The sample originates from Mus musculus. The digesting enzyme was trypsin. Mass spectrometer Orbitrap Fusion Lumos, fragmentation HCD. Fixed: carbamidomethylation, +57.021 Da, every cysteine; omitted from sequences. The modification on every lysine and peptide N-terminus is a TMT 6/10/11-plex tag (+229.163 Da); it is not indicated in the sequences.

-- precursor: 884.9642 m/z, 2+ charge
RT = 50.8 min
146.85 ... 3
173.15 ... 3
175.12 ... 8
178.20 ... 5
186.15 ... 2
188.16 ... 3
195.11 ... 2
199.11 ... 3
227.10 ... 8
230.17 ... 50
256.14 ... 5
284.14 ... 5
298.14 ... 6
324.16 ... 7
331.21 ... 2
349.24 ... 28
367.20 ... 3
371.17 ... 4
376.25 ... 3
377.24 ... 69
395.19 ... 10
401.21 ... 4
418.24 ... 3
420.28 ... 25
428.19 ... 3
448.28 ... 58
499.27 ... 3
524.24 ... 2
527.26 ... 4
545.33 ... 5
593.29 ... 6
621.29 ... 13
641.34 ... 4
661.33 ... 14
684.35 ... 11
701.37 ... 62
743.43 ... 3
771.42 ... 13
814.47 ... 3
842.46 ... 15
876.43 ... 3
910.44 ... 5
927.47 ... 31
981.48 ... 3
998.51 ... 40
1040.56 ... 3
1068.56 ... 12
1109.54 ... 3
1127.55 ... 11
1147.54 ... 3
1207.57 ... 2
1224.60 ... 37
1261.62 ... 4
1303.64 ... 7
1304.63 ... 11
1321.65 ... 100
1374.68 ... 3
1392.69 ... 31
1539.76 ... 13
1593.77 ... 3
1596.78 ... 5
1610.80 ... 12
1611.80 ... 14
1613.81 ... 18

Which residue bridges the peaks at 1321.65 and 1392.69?
That is a gap of 71.04, so it matches alanine (A) (residue mass 71.04).

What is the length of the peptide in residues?
The peptide is 14 residues long.

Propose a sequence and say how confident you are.
FAPPEAPEPWSGVR (confidence 0.99)

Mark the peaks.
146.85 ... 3 ?
173.15 ... 3 ?
175.12 ... 8 y1
178.20 ... 5 ?
186.15 ... 2 ?
188.16 ... 3 ?
195.11 ... 2 PP internal
199.11 ... 3 PE-CO internal
227.10 ... 8 PE internal
230.17 ... 50 tag ion
256.14 ... 5 PW-CO internal
284.14 ... 5 PW internal
298.14 ... 6 PEA internal
324.16 ... 7 PPE internal
331.21 ... 2 y3
349.24 ... 28 a1
367.20 ... 3 ?
371.17 ... 4 PWS internal
376.25 ... 3 ?
377.24 ... 69 b1
395.19 ... 10 APPE internal
401.21 ... 4 y4-NH3
418.24 ... 3 y4
420.28 ... 25 a2
428.19 ... 3 PWSG internal
448.28 ... 58 b2
499.27 ... 3 ?
524.24 ... 2 PEAPE internal
527.26 ... 4 PWSGV internal
545.33 ... 5 b3
593.29 ... 6 ?
621.29 ... 13 PPEAPE internal
641.34 ... 4 ?
661.33 ... 14 y12²⁺
684.35 ... 11 y6-NH3
701.37 ... 62 y6
743.43 ... 3 a5
771.42 ... 13 b5
814.47 ... 3 a6
842.46 ... 15 b6
876.43 ... 3 ?
910.44 ... 5 y8-NH3
927.47 ... 31 y8
981.48 ... 3 y9-NH3
998.51 ... 40 y9
1040.56 ... 3 a8
1068.56 ... 12 b8
1109.54 ... 3 y10-H2O
1127.55 ... 11 y10
1147.54 ... 3 ?
1207.57 ... 2 y11-NH3
1224.60 ... 37 y11
1261.62 ... 4 ?
1303.64 ... 7 y12-H2O
1304.63 ... 11 y12-NH3
1321.65 ... 100 y12
1374.68 ... 3 y13-H2O
1392.69 ... 31 y13
1539.76 ... 13 ?
1593.77 ... 3 ?
1596.78 ... 5 ?
1610.80 ... 12 ?
1611.80 ... 14 ?
1613.81 ... 18 ?

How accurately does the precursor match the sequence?
The theoretical m/z is 884.9646, which gives an error of -0.5 ppm.

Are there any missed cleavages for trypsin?
Missed sites: 0.